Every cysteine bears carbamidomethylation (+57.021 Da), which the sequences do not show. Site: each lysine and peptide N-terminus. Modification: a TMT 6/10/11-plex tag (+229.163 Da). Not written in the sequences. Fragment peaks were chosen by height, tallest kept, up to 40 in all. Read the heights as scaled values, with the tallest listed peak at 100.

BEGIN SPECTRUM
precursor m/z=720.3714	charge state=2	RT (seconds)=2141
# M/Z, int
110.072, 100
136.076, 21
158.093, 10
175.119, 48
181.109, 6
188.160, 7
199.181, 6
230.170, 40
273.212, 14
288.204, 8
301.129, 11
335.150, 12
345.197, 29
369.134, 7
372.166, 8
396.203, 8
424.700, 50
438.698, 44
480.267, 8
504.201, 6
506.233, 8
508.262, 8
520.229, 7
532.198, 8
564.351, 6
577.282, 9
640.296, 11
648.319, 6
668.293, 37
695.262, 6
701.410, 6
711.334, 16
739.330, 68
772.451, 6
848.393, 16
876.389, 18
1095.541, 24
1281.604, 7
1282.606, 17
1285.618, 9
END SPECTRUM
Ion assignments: y1 +R 175.119 | y2 +I 288.204 | y4 +YL 564.351 | y5 +H 701.410 | y6 +A 772.451 | y8 +YC 1095.541 | b1 +D 345.197 | b2 +Y 508.262 | b3 +C 668.293 | b4 +A 739.330 | b5 +H 876.389 | b5++ 438.698 | b6++ +Y 520.229 | y1-NH3 158.093 | a2 480.267 | a3 640.296 | a4 711.334 | a5 848.393 | internal HY 301.129 | internal CAH 369.134 | internal AHY 372.166 | internal YCAH 532.198 | immonium H 110.072 | immonium Y 136.076 | whole tag 230.170
Likeliest peptide: DYCAHYLIR
Estimated confidence: 0.99
Not ruled out: n/a
Modified residues: only the fixed ones
Elemental formula: C62[13C]4H99N16[15N]O17S
Calculated mass: 1438.7230 Da
Share of listed intensity explained: 77%
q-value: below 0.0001
Organism: Mus musculus

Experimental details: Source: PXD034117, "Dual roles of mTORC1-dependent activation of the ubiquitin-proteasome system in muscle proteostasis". The biological source of the sample is Mus musculus. The sample: material: skeletal muscle. Digestion: trypsin. Data were collected on Q Exactive HF.